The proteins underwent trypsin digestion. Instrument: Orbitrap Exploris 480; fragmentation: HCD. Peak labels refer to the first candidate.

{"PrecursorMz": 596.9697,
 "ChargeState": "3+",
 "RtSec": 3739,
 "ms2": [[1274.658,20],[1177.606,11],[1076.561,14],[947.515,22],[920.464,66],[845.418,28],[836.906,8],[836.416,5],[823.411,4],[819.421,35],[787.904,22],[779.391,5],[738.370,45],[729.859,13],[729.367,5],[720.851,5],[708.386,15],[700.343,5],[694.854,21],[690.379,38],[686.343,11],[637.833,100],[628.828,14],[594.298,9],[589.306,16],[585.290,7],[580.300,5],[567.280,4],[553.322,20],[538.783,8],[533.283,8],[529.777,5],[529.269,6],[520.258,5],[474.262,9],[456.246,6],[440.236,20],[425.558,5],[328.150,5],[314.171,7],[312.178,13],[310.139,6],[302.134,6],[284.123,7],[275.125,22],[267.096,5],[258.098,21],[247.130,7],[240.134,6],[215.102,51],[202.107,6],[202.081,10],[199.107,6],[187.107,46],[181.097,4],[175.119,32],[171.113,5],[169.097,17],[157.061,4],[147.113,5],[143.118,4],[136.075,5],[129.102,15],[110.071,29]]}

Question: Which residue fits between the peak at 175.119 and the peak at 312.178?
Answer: Here the gap is 137.059, a match for histidine (H) with its residue mass of 137.059.

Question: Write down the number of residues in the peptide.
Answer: The peptide is 15 residues long.

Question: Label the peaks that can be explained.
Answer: [(175.12, "y1"), (312.18, "y2"), (440.24, "y3"), (553.32, "y4"), (690.38, "y5"), (819.42, "y6"), (947.52, "y7"), (474.26, "y7^2+"), (1076.56, "y8"), (538.78, "y8^2+"), (1177.61, "y9"), (589.31, "y9^2+"), (1274.66, "y10"), (637.83, "y10^2+"), (694.85, "y11^2+"), (738.37, "y12^2+"), (787.90, "y13^2+"), (845.42, "y14^2+"), (215.10, "b2"), (314.17, "b3"), (529.78, "y8-H2O^2+"), (580.30, "y9-H2O^2+"), (628.83, "y10-H2O^2+"), (686.34, "y11-NH3^2+"), (729.37, "y12-H2O^2+"), (729.86, "y12-NH3^2+"), (779.39, "y13-NH3^2+"), (836.42, "y14-H2O^2+"), (836.91, "y14-NH3^2+"), (187.11, "a2"), (171.11, "PT-CO internal"), (181.10, "PT-H2O internal"), (199.11, "PT internal"), (202.08, "SN internal"), (284.12, "DVS-H2O internal"), (302.13, "DVS internal"), (310.14, "PTE-H2O internal"), (328.15, "PTE internal"), (456.25, "PTEK internal"), (585.29, "PTEKE internal"), (110.07, "imm(H)")]

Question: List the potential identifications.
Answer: VDVSNPTEKEHLQHR
How sure: 99%
Other candidates: none found